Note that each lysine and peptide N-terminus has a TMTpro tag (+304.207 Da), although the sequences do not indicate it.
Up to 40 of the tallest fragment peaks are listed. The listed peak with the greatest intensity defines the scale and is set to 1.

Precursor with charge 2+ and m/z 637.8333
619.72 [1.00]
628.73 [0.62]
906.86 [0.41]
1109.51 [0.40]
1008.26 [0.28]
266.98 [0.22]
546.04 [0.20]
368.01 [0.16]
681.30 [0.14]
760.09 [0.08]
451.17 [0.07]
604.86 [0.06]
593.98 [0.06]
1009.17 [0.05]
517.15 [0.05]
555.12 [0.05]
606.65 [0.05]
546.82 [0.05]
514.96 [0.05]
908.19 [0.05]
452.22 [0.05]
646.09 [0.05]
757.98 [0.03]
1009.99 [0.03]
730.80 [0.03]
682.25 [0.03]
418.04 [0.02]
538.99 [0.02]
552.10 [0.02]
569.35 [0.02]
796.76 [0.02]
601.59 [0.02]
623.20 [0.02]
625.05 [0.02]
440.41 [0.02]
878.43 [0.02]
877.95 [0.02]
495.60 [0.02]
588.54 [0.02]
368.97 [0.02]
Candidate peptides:
#1 LVENFTTM[+15.9949] [0.99]
Mods: oxidation on M8; Intensity explained: 45%; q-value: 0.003; Peptide ends: one end was not made by the enzyme; Residues the ladder does not order: none
Matched peaks:
266.98 y2
368.01 y3
368.97 y3 iso1
418.04 b1
514.96 y4
517.15 b2
628.73 precursor-H2O 2+
646.09 b3
757.98 y6
760.09 b4
1008.26 b6
1009.17 b6 iso1
1109.51 b7

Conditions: The origin of the sample is Bacillus phage SPO1. The study asks which proteins in Bacillus phage SPO1-infected cell lysate bind the bacterial immune signal 3′3′-cGAMP, as part of discovering the anti-CBASS protein Acb4. Lysates were incubated with buffer, 3′3′-cGAMP or 3′3′-cGG, heated across a temperature gradient, and the soluble proteins were compared by TMT-multiplexed proteome integral solubility alteration (PISA) proteomics. Peptides were produced with trypsin as the protease. Acquired on Orbitrap Eclipse with CID. Expect fragment mass errors of up to 0.5 m/z.